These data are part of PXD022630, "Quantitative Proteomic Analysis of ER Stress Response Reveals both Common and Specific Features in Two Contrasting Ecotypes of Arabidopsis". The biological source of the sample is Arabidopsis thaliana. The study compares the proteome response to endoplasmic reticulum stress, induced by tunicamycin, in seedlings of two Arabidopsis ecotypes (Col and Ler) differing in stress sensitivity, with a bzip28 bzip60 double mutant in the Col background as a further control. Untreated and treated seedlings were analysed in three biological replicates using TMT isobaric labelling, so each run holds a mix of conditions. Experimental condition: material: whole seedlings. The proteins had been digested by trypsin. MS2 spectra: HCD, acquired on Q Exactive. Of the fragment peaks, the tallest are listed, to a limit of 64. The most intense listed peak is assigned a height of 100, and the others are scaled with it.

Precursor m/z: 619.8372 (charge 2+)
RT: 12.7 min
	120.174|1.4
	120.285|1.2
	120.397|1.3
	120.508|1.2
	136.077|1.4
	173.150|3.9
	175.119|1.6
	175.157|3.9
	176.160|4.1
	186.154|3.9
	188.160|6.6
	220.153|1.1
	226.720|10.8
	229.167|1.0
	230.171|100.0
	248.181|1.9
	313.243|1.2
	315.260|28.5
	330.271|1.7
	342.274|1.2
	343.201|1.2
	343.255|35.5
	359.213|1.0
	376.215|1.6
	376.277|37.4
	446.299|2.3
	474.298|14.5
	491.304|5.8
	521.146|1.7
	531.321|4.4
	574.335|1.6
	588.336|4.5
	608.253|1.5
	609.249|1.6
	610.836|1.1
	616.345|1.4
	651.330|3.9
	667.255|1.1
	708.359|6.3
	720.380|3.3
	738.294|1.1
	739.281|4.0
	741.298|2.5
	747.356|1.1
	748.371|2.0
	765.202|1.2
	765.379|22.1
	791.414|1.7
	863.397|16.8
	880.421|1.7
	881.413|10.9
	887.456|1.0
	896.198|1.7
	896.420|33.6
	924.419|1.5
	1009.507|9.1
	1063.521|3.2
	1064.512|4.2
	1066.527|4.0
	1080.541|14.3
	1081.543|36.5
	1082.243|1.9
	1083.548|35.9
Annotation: cleaved tag 230.171, a1 315.260, b1 343.255, y1 376.277, a2 446.299, b2 474.298, y2 491.304, b3 531.321, b4 588.336, p-H2O(2+) 610.836, y3 651.330, y4 708.359, a5 720.380, b5 748.371, y5 765.379, b6 863.397, y6 896.420
Suggested sequence: [TMT6plex]-IMGGC[Carbamidomethyl]DK[TMT6plex] (prob. 90%)
Calculated mass: 1237.6565 Da
Explained intensity: 62%
Bond coverage: 6 of 6
Observed mass: 1237.660 Da
Stretches of unproven order: none